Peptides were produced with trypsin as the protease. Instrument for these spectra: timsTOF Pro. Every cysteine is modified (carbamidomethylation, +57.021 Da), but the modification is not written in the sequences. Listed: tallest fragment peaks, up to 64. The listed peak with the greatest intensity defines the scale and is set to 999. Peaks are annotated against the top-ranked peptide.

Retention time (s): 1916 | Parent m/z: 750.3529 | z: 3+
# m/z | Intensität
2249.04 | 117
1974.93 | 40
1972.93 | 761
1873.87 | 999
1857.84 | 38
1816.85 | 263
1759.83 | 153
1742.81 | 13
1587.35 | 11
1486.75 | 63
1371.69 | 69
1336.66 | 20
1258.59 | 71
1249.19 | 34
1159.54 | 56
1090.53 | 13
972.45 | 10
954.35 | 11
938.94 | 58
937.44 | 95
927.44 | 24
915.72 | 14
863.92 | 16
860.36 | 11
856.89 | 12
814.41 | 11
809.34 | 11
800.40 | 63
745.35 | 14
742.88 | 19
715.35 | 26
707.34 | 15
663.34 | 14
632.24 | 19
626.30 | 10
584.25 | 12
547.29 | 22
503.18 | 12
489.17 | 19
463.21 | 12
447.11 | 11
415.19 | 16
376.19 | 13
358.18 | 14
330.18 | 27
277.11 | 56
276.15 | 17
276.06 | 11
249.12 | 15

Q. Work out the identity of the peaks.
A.
y17+ 1873.87
y18+ 1972.93
y16+ 1816.85
y15+ 1759.83
precursor+ 2249.04
y17++ 937.44
y11+ 1258.59
y12+ 1371.69
y14++ 800.40
y10+ 1159.54
b2+ 277.11
y8+ 927.44
y13++ 742.88
b6-H2O+ 632.24
y2+ 276.15
b4-H2O+ 415.19
a2+ 249.12
y19+++ 707.34
b3-H2O+ 358.18
y15-NH3+ 1742.81
b10+ 1090.53
b3+ 376.19
b8-H2O+ 860.36
CD internal 276.06

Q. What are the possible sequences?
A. EFVGGCDILVTMHQDGTLEK
Match probability: 99%
Other possibilities: none found